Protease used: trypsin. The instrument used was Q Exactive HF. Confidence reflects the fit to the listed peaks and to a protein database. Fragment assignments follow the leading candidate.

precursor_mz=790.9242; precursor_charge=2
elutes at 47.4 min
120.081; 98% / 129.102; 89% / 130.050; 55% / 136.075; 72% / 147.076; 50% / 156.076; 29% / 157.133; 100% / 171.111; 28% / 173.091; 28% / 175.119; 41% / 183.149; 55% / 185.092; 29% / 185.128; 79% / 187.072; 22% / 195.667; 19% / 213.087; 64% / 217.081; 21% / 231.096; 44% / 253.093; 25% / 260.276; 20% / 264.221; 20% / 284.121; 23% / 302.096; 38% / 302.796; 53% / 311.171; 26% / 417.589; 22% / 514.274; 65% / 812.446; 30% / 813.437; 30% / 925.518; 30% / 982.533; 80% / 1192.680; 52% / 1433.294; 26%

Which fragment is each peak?
  175.119 y1 +R
  514.274 y4 +PNQ
  812.446 y7 +ANL
  925.518 y8 +I
  982.533 y9 +G
  1192.680 y11 +PI
  231.096 b2 +ET
  213.087 b2-H2O
  284.121 b3-H2O

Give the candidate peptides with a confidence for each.
  ETASPIGIANLPNQR (prob. 99%)

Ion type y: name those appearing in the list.
y1, y4, y7, y8, y9 and y11.